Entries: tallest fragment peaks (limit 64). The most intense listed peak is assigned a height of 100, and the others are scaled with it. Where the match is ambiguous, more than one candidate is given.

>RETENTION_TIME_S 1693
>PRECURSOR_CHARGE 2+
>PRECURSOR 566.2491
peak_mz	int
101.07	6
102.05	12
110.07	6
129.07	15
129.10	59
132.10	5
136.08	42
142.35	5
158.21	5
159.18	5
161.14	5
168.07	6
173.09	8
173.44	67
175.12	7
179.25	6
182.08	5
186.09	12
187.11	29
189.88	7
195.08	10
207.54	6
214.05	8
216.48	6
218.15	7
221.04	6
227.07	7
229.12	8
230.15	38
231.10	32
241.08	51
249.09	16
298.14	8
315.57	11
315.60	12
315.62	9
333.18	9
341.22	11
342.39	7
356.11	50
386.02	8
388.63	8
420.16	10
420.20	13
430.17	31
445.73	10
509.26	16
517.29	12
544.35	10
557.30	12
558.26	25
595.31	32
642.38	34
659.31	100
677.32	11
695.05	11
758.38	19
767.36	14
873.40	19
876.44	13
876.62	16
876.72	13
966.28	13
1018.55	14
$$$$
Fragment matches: 182.08 y1 +Y | 430.17 y3 +TM[+15.9949] | 558.26 y4 +K | 659.31 y5 +T | 758.38 y6 +V | 873.40 y7 +D | 595.31 y5-CH4SO | 241.08 b2-H2O | 356.11 b3-H2O | 102.05 a1 | 231.10 a2 | 136.08 imm. Y
Interpretation: EEDVTKTM[+15.9949]Y
Reliability: 0.99
Calculated monoisotopic mass: 1130.4802 Da
Explained intensity: 39%
Backbone bonds with an ion: 6 of 8
Source protein: Elongator complex protein 1 (ELP1, O95163)
Organism: Homo sapiens
Neutral mass: 1130.484 Da
Order not fixed by the main ion series: T7-M8

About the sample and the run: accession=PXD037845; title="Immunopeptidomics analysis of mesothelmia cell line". Source organism: Homo sapiens. The peptides were analyzed without enzymatic digestion. The experiment used Orbitrap Fusion as its mass spectrometer.